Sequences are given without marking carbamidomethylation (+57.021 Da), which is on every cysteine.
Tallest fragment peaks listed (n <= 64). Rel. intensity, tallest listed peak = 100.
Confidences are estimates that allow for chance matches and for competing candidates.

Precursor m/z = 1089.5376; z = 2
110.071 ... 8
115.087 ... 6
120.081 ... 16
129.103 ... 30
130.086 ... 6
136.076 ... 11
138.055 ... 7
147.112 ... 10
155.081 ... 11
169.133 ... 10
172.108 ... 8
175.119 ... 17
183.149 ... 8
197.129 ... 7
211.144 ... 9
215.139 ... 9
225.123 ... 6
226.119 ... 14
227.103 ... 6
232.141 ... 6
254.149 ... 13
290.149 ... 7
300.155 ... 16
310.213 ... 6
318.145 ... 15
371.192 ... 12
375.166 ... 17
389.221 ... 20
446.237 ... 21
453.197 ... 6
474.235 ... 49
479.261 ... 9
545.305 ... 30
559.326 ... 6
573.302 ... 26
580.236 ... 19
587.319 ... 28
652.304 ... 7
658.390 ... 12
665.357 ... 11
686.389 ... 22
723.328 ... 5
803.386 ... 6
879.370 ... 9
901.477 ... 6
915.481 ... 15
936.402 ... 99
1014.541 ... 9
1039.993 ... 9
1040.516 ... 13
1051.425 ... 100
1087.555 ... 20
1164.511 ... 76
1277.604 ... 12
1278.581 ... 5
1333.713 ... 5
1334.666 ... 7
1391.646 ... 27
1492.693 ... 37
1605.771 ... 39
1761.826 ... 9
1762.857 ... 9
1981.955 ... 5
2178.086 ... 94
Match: VPGYGVITNIIN(deam)GGLECGMGR
Assignment confidence: near certain
Mods: deamidation on N12 | Calculated mass: 2177.0609 Da | Species: Brachypodium distachyon | Residues the ladder does not order: Y4-G5, G14-E16, C17-M19
Explained peaks: 136.076 = imm(Y), 155.081 = internal-PG, 169.133 = a2, 175.119 = y1, 197.129 = b2, 215.139 = internal-IT, 232.141 = y2, 254.149 = b3, 300.155 = internal-GLE, 318.145 = internal-PGY, 375.166 = internal-PGYG, 446.237 = a5, 474.235 = b5, 545.305 = a6, 573.302 = b6, 580.236 = y5, 587.319 = internal-PGYGVI, 658.390 = a7, 686.389 = b7, 803.386 = y15^2+, 879.370 = y8, 901.477 = b9, 936.402 = y9, 1039.993 = y20^2+, 1051.425 = y10, 1164.511 = y11, 1277.604 = y12, 1391.646 = y13, 1492.693 = y14, 1605.771 = y15, 1981.955 = y19

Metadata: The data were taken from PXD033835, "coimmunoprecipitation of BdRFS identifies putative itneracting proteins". The biological source of the sample is Brachypodium distachyon. Experimental condition: material: leaf; health: healthy; extract: co-immunoprecipitation eluate, in-gel trypsin digest. enzyme=trypsin. Mass spectrometer used: Q Exactive HF. Where isotope peaks gave a fragment's charge, it was converted to its singly charged m/z.